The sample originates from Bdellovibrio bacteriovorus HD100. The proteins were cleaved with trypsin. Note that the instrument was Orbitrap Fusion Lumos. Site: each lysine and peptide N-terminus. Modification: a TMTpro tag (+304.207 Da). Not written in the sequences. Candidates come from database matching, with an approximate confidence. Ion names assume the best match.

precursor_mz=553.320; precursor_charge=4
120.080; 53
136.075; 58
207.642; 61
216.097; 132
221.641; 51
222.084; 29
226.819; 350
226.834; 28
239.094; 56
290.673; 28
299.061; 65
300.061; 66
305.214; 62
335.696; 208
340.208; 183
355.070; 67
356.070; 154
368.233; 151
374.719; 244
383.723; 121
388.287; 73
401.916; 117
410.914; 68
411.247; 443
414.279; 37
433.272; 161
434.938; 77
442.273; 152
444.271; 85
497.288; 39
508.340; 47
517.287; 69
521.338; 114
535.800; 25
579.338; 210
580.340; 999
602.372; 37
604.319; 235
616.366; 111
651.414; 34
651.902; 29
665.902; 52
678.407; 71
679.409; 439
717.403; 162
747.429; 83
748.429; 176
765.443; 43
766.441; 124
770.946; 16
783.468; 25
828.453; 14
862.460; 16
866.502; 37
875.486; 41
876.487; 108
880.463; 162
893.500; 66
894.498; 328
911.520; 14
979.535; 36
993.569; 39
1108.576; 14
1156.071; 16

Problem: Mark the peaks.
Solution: y4 (517.287); y5 (604.319); y6 (717.403); y7 (880.463); y8 (979.535); y9 (1108.576); y10++ (770.946); y11++ (828.453); b1 (442.273); b1++ (221.641); b3++ (335.696); b4+++ (368.233); b5++ (616.366); b5+++ (411.247); b6++ (665.902); b6+++ (444.271); b7++ (747.429); y7-H2O (862.460); y12-NH3++ (876.487); a1 (414.279); imm. Y (136.075); whole tag (305.214)

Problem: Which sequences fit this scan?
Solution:
- HLDKEVYLSGWVR (confidence 0.99)